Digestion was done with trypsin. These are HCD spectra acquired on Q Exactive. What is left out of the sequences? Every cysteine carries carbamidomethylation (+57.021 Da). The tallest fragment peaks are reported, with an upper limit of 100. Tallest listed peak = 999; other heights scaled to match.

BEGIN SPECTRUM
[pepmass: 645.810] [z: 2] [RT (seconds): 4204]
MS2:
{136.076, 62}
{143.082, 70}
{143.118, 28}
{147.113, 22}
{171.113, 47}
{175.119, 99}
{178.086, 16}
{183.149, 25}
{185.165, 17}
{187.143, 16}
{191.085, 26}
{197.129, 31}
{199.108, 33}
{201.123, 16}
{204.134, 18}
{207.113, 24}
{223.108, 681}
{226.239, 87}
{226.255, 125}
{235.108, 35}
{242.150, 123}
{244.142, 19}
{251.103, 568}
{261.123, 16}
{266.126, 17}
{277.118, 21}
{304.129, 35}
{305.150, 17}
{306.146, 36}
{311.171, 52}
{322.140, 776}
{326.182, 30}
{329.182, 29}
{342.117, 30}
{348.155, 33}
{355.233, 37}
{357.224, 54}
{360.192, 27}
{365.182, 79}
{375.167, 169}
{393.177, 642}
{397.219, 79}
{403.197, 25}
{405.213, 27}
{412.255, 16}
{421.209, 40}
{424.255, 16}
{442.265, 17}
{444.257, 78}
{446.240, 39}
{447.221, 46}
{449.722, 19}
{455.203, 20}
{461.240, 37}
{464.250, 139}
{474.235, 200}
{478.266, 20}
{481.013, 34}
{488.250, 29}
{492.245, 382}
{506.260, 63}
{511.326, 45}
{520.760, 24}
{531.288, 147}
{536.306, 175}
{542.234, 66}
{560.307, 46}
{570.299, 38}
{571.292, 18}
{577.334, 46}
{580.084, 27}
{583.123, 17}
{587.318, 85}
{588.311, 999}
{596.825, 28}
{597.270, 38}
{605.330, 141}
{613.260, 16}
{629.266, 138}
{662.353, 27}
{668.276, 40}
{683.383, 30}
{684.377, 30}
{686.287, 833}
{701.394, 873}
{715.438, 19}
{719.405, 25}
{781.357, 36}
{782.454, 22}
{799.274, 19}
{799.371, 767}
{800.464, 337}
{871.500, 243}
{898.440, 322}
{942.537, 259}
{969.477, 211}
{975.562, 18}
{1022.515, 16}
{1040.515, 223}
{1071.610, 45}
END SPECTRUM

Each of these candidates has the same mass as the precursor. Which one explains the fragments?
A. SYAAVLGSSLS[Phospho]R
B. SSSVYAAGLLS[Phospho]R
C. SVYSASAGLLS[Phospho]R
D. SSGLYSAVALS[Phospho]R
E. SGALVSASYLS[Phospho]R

Candidate A, SYAAVLGSSLS[Phospho]R. A count of matched b and y ions gives 18 for A, 3 for B, 3 for C, 3 for D and 4 for E.

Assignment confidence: 0.99
Matched peaks: immonium Y 136.076; int(AA) 143.082; int(AV-CO) 143.118; int(AV) 171.113; y1 175.119; int(SL) 201.123; int(YA-CO) 207.113; a2 223.108; int(YA) 235.108; int(AAV) 242.150; y2-H3PO4 244.142; b2 251.103; b3-H2O 304.129; int(YAA) 306.146; b3 322.140; y2 342.117; int(AAVL) 355.233; y3-H3PO4 357.224; a4 365.182; b4-H2O 375.167; b4 393.177; int(YAAV) 405.213; y4-H3PO4 444.257; y8++ 449.722; y3 455.203; a5 464.250; b5-H2O 474.235; b5 492.245; y10++ 520.760; y5-H3PO4 531.288; y4 542.234; a6 577.334; b6-H2O 587.318; y6-H3PO4 588.311; precursor-H3PO4++ 596.825; b6 605.330; y5 629.266; b7 662.353; y6-H2O 668.276; y6 686.287; y7-H3PO4 701.394; y7-H2O 781.357; y7 799.371; y8-H3PO4 800.464; y9-H3PO4 871.500; y8 898.440; y10-H3PO4 942.537; y9 969.477; y10 1040.515